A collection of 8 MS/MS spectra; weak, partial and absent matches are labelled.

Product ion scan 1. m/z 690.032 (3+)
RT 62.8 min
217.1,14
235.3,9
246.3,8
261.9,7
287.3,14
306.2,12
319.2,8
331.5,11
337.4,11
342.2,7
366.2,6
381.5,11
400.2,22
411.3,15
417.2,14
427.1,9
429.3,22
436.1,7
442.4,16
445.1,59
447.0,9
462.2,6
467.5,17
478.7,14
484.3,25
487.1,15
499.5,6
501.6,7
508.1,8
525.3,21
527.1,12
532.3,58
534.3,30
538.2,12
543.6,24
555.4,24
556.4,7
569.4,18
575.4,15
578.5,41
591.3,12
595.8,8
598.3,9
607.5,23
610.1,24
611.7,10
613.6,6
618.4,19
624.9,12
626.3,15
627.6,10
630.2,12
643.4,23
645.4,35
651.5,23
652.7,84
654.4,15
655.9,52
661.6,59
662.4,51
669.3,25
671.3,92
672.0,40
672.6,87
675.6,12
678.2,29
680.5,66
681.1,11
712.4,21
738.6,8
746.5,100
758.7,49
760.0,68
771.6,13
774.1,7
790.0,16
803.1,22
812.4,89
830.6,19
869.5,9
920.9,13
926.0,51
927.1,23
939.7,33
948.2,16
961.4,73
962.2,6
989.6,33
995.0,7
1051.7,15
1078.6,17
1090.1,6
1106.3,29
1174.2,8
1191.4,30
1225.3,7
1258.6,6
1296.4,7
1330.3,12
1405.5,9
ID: ATGSVSDVIYDTITLSNIAK, probability 90%
Matched peaks: y4 445.1, y5 532.3, b7 618.4, y6 645.4, b13^2+ 661.6, b14^2+ 712.4, y7 746.5, b15-18^2+ 760.0, b16^2+ or b9-18 812.4, b9 830.6, b17^2+ 869.5, b18^2+ 926.0, b19^2+ 961.4

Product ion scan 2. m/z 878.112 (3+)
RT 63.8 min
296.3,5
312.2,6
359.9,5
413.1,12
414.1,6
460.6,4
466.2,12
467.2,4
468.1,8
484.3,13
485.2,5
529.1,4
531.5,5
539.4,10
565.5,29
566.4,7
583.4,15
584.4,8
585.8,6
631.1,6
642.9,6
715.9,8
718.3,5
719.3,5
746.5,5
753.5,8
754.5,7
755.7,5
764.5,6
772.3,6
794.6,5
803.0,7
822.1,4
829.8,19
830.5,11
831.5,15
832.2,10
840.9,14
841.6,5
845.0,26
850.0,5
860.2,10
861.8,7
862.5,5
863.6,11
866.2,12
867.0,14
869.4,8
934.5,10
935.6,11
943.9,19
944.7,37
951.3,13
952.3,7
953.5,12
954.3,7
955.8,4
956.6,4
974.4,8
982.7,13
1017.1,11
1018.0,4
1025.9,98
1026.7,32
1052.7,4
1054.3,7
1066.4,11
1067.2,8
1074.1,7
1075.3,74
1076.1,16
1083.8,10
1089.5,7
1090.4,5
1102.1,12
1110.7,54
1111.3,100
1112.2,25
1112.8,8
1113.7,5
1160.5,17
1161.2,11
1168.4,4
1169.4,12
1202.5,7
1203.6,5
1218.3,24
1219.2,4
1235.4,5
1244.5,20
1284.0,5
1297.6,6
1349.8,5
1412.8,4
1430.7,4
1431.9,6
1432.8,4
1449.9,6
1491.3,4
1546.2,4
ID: TPDVAVYDIDLFDNTAETIAALHK, probability 99%
Matched peaks: b3-18 296.3, b4 413.1, b5-18 466.2, b5-18 M+1 467.2, y4 468.1, b5 484.3, b5 M+1 485.2, y5 539.4, b6-18 565.5, b6-18 M+1 566.4, b6 583.4, y13^2+ 715.9, b7 746.5, y7 753.5, y15^2+ 829.8, b15-18^2+ 831.5, b15^2+ 840.9, b16-18^2+ 867.0, y17^2+ 943.9, y9 953.5, y18^2+ 1025.9, y19^2+ 1075.3, b10 1089.5, b10 M+1 1090.4, y20^2+ 1110.7, y21^2+ 1160.5, b11 1202.5, b11 M+1 1203.6, b12 1349.8, y13 1430.7

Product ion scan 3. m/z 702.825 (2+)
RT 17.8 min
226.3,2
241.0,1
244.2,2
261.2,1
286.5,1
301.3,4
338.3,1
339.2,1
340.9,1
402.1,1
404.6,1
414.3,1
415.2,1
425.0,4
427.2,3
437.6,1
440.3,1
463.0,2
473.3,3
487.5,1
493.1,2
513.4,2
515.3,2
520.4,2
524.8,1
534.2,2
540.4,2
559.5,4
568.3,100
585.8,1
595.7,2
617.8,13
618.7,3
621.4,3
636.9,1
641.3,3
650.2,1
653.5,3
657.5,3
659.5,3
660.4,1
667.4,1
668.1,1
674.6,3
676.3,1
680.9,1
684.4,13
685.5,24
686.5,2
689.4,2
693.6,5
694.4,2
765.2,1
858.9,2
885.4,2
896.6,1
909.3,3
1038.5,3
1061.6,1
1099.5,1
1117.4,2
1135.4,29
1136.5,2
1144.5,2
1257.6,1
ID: VAVPEGSAC[+71.0371]GSDNK, probability 75%
Matched peaks: y11-18^2+ 559.5, y11^2+ 568.3, y12^2+ 617.8, y13^2+ 653.5, y9 909.3, y10 1038.5, y11 1135.4, y11 M+1 1136.5, b12 1144.5

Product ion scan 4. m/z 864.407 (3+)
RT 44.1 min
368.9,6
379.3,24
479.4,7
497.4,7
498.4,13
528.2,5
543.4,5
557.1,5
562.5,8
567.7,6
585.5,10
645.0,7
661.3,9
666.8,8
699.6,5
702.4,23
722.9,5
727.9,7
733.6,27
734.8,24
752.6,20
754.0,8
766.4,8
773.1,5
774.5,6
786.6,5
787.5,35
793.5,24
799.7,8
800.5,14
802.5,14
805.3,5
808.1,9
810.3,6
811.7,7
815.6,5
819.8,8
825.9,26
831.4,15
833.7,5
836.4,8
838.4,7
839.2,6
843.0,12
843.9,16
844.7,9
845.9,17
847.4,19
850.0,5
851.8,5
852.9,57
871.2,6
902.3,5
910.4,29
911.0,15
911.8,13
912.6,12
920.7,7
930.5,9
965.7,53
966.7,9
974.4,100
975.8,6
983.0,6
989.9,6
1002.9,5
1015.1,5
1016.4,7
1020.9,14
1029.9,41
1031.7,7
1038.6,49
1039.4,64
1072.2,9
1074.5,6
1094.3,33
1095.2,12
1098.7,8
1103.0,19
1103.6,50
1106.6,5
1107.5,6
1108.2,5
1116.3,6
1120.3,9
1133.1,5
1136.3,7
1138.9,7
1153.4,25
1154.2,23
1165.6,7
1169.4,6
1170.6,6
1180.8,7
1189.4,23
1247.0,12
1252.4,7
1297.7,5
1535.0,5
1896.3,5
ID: VDATQEQTDVTSFGHLQ[+0.9840]PAADGFR, probability 75%
Matched peaks: y3 379.3, y11^2+ 585.5, y13^2+ 702.4, y7 733.6, y15-18^2+ or y22^3+ 793.5, y15^2+ 802.5, y23^3+ 831.4, y17^2+ 910.4, y18-18^2+ 965.7, y18^2+ 974.4, y19-18^2+ 1029.9, y19^2+ 1039.4, y20-18^2+ 1094.3, y20^2+ 1103.0, y21^2+ 1153.4, y11 1169.4, y22^2+ 1189.4, y23^2+ 1247.0

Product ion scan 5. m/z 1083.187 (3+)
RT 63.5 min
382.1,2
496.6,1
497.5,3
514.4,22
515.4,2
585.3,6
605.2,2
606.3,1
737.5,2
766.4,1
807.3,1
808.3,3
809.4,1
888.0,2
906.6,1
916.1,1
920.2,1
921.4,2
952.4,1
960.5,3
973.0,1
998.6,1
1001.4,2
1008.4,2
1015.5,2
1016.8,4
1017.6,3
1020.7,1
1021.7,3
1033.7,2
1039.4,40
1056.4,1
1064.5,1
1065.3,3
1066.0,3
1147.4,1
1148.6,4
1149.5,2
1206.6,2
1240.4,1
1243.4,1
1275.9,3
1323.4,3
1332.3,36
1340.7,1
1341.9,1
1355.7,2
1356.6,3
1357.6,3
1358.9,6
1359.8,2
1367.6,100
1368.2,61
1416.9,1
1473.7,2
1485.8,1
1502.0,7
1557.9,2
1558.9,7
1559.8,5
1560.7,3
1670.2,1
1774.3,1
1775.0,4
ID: SVDEVHVADFGFNELDGPLNWHALAPGNIN, probability 90%
Matched peaks: y5-17 497.5, y5 514.4, y5 M+1 515.4, y6 585.3, y14^2+ 737.5, b19^2+ 1021.7, b29^3+ 1039.4, y21^2+ 1148.6, b23^2+ 1275.9, b24-18^2+ 1323.4, b24^2+ 1332.3, b25-18^2+ 1358.9, b25^2+ 1367.6, b28^2+ 1502.0, b16 1775.0

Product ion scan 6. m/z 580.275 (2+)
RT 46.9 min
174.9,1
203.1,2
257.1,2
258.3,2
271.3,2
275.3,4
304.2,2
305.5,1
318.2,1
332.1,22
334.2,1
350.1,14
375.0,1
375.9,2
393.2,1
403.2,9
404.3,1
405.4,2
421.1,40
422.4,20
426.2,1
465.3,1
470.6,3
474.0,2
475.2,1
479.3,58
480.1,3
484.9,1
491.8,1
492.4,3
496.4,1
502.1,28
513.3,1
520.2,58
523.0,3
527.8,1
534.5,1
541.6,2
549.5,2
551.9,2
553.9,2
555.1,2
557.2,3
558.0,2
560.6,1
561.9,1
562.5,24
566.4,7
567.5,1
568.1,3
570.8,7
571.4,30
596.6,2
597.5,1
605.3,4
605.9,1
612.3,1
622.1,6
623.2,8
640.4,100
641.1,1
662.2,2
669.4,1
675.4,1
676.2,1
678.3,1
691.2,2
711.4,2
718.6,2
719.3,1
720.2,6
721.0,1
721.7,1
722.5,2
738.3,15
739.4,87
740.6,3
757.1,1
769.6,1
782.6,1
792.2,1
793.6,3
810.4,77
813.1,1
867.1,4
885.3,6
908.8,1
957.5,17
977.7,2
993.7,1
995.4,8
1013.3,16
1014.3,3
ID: DSFAVW[+31.9898]FQK, probability 90%
Matched peaks: b2 203.1, y2 275.3, b3-18 332.1, b3 350.1, b4-18 403.2, b4-18 M+1 404.3, b4 421.1, y3 422.4, y7^2+ 479.3, b5-18 502.1, b5 520.2, y8^2+ 523.0, prec-18^2+ 571.4, y4-17 623.2, y4 640.4, b6-18 720.2, b6-18 M+1 721.0, b6 738.3, y5 739.4, y5 M+1 740.6, y6 810.4, b7 885.3, y7 957.5, b8-18 995.4, b8 1013.3, b8 M+1 1014.3

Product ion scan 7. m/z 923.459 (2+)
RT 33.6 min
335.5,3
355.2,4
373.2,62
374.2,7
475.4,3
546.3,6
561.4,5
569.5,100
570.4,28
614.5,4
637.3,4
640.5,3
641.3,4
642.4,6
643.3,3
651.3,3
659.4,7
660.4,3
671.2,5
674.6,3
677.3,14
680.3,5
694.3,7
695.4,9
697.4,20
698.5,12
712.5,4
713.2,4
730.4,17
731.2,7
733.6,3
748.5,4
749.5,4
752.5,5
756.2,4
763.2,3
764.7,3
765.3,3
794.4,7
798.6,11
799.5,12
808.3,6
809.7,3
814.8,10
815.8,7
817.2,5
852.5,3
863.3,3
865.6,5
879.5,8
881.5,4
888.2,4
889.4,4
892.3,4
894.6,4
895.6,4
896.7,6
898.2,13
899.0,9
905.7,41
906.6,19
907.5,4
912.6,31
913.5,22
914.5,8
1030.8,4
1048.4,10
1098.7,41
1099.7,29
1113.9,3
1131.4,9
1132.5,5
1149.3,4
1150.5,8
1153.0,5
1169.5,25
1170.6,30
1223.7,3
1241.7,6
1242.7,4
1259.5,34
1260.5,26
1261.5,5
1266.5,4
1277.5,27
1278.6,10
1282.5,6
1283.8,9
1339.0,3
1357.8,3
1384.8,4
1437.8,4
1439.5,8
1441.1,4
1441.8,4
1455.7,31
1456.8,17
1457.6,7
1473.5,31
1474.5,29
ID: SGSSSGTLAWNTQPVPTR, probability 99%
Matched peaks: y3-18 355.2, y3 373.2, y3 M+1 374.2, b7-18 546.3, y5 569.5, y5 M+1 570.4, b8-18 659.4, b8-18 M+1 660.4, b8 677.3, y6-17 680.3, y6 697.4, b9-18 730.4, b9-18 M+1 731.2, y7 798.6, y8-17 895.6, y8 912.6, y8 M+1 913.5, b11 1048.4, y9 1098.7, y9 M+1 1099.7, b12-18 1131.4, y10 1169.5, b13-18 1259.5, b13 1277.5, b13 M+1 1278.6, b15-18 1455.7, b15-18 M+1 1456.8, b15 1473.5, b15 M+1 1474.5

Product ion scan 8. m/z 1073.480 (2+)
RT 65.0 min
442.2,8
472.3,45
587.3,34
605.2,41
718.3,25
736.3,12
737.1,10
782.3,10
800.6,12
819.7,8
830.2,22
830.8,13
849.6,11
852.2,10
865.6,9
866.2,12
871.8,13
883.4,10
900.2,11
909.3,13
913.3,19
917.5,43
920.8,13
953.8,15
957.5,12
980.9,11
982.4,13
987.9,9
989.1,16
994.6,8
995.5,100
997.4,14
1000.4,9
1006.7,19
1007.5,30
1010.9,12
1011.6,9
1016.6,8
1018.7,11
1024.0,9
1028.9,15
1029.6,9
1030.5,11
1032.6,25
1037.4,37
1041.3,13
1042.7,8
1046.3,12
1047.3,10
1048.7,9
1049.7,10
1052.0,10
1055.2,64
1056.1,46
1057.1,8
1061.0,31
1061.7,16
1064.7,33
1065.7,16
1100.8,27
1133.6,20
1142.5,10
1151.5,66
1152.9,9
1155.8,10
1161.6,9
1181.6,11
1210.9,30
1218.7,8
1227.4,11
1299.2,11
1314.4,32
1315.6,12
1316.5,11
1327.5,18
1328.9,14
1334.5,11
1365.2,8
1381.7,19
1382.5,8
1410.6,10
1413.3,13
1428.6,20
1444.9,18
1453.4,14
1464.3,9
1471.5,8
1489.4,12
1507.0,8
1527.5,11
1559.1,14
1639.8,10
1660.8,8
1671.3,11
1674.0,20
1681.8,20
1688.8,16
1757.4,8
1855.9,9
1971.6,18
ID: [+27.9949]-NWEFLNYSFSDQDPISR, probability 90%
Matched peaks: y4 472.3, y5 587.3, b4 605.2, b5 718.3, y8 917.5, b7 995.5, prec-18^2+ 1064.7, y10 1151.5, y11 1314.4, y12-18 1410.6, y12 1428.6, y14 1688.8

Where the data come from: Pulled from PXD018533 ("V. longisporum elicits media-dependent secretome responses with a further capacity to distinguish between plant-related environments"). Sample organism: Verticillium longisporum. Experimental condition: strain: Vl43; material: culture supernatant (exoproteome); medium: simulated xylem medium; time: 4 days in test medium after 4 days pre-culture. Proteins were proteolysed with trypsin. The spectra come from LTQ Orbitrap Velos, and fragmentation was by CID. Expect fragment mass errors of up to 0.5 m/z.